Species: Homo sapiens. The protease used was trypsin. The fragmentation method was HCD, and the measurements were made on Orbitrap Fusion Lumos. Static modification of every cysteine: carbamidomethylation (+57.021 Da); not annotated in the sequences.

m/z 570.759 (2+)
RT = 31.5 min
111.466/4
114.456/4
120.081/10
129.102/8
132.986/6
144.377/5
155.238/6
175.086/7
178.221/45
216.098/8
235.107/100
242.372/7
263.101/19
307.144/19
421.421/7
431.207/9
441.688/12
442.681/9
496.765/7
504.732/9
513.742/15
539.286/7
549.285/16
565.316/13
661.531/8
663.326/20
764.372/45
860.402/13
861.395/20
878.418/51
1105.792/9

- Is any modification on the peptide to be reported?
  Reportable modification: yes; a diglycine remnant of ubiquitin on K6.

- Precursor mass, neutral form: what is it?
  1139.503 Da, which is the difference m/z − 1.00728 multiplied by 2.

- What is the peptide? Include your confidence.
  * DFNTNK(+114.04)CK [0.98]

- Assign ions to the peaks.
  imm(F) 120.08
y1-H2O 129.10
internal NT 216.10
a2 235.11
b2 263.10
y2 307.14
y7-NH3²⁺ 504.73
y3 549.29
y4 663.33
y5 764.37
y6-H2O 860.40
y6-NH3 861.40
y6 878.42

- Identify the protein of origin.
  ELAV-like protein 4 (ELAVL4, P26378), residues 336 to 343 (shared; other genes: 2).

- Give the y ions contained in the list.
  y2, y3, y4, y5 and y6.